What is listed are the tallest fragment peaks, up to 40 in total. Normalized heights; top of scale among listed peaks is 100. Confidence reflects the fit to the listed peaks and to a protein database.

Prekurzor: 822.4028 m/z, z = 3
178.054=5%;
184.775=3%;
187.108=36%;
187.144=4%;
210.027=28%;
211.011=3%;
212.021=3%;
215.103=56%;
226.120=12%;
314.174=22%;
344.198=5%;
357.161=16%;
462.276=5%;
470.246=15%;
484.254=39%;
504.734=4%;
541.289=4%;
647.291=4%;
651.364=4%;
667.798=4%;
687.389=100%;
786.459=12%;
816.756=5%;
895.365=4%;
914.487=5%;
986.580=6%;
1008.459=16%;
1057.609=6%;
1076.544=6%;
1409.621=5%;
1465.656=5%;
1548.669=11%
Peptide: DVVYTESHTNFDASLVPQMIAK
P(correct): 90%
PTMs: none | Elemental formula: C109H169N27O36S | Error: -3.2 ppm | Intensity explained: 68% | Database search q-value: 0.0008 | Residues the ladder does not order: D1-V2, Y4-F11, S14-L15, P17-Q18, M19-K22
Fragment ions: y6 687.389, b2 215.103, a2 187.108, b3 314.174, internal PQM 357.161, internal PQMI 470.246, y7 786.459, internal PQ 226.120, b14-H2O 1548.669, y9 986.580, y10 1057.609, y6++ 344.198, y4 462.276, b11++ 647.291

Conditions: Peptides were generated by digestion with trypsin. These spectra were measured on Q Exactive.